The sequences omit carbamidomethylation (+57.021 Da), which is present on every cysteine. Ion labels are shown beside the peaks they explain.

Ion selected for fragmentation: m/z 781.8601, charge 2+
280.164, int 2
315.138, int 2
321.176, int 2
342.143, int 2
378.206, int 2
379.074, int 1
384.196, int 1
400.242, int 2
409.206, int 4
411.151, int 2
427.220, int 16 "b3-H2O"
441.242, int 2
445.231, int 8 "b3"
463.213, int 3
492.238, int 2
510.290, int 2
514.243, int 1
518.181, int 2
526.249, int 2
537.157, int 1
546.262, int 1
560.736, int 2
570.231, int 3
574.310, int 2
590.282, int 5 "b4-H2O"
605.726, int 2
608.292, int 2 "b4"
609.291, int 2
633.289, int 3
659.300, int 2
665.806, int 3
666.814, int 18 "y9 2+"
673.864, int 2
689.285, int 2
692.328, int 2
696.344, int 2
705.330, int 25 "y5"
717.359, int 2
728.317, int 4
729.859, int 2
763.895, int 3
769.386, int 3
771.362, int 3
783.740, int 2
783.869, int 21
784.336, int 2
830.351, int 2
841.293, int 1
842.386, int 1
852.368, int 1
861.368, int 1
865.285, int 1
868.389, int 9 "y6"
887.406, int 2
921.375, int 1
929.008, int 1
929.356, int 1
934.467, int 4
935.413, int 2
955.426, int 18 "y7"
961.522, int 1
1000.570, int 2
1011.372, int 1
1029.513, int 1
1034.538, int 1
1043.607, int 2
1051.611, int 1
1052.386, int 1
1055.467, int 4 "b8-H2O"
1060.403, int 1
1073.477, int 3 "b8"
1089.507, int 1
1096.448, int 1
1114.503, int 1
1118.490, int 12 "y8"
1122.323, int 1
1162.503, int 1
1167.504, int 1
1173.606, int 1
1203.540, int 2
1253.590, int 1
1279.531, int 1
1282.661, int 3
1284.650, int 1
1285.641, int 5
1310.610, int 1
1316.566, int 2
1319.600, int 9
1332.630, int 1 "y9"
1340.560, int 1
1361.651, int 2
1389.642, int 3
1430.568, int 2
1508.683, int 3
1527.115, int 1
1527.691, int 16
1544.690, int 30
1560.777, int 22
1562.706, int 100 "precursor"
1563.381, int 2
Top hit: ETK[hydroxyisobutyryl]YSYNTEWR - fairly confident
PTMs: hydroxyisobutyrylation on K3 | Formula: C70H99N17O24 | Monoisotopic mass: 1561.7049 Da | Precursor error: +0.5 ppm | Backbone bonds with an ion: 6 of 10 | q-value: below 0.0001 | Organism: Mus musculus | Neutral mass: 1561.706 Da | Order taken from the database: E1-T2, N7-T8, E9-R11

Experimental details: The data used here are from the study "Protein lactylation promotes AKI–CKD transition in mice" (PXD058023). Taxonomy: Mus musculus. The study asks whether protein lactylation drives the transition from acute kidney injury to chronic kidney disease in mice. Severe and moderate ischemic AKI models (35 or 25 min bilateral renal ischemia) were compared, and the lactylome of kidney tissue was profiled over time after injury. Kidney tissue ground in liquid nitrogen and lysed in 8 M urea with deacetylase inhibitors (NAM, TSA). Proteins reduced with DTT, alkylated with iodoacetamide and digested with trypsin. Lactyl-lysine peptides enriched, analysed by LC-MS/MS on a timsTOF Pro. Recorded for this sample: material: kidney. Proteins were subjected to digestion with trypsin. Instrument | timsTOF Pro. These are deconvoluted peaks, so an ion of higher charge, the precursor included, can appear at its 1+ m/z.